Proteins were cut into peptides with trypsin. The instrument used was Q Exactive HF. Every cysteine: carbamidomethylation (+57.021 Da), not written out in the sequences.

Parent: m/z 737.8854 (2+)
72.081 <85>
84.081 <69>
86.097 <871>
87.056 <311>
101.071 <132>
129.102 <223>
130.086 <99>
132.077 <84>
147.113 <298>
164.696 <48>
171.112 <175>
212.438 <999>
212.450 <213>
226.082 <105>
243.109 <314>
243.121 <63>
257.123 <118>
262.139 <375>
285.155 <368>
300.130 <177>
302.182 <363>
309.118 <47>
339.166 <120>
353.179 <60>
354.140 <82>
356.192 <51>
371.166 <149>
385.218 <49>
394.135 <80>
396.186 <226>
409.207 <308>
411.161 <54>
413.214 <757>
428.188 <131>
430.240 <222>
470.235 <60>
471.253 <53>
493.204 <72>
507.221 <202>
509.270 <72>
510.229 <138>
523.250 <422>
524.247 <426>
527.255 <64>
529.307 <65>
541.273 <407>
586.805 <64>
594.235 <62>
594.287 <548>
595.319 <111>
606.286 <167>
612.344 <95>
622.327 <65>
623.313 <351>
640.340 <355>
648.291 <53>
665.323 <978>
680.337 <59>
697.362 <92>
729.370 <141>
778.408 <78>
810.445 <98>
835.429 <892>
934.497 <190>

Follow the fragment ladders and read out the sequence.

The precursor ion (m/z 737.8854, charge 2+) has a neutral mass of 1473.756 Da.

Beginning at water plus a proton (19.018), read the y ions from the C-terminus:
y1 147.113: +128.095 = K
y2 262.139: +115.026 = D
y3 409.207: +147.068 = F
y4 523.250: +114.043 = N
y5 594.287: +71.037 = A
y6 665.323: +71.036 = A
y7 778.408: +113.085 = L/I
y8 835.429: +57.021 = G
y9 934.497: +99.068 = V
Step from the last y ion to MH+: 540.27 = a stretch of undetermined residues

b ladder, starting at 1.007 for a proton, read from the N-terminus:
b2 171.112: +170.105 = a mass that would fit A + V, or G + L/I
b3 285.155: +114.043 = N
b4 413.214: +128.059 = Q
b5 541.273: +128.059 = Q
b6 640.340: +99.067 = V
b7 697.362: +57.022 = G
b8 810.445: +113.083 = L/I

Result: [gap 170.105]NQQVGLAANFDK, incomplete where a mass is shown. Any L could be I.

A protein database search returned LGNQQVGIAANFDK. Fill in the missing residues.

LG weighs 170.106, for the gap of 170.105.
Its calculated mass is 1473.758 Da, and the precursor gives 1473.756.

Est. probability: 99%
Peak annotations: 147.113 y1, 262.139 y2, 409.207 y3, 523.250 y4, 594.287 y5, 665.323 y6, 778.408 y7, 835.429 y8, 934.497 y9, 171.112 b2, 285.155 b3, 413.214 b4, 541.273 b5, 640.340 b6, 697.362 b7, 810.445 b8, 129.102 y1-H2O, 130.086 y1-NH3, 648.291 y6-NH3, 586.805 y11-H2O²⁺, 396.186 b4-NH3, 524.247 b5-NH3, 622.327 b6-H2O, 623.313 b6-NH3, 680.337 b7-NH3, 385.218 a4, 612.344 a6, 729.370 p-NH3²⁺, 243.109 int NQ, 257.123 int QQ, 300.130 int GNQ, 356.192 int QQV, 371.166 int NQQ, 428.188 int GNQQ, 470.235 int NQQV, 72.081 immonium V, 84.081 immonium K-NH3, 86.097 immonium L/I, 87.056 immonium N, 101.071 immonium Q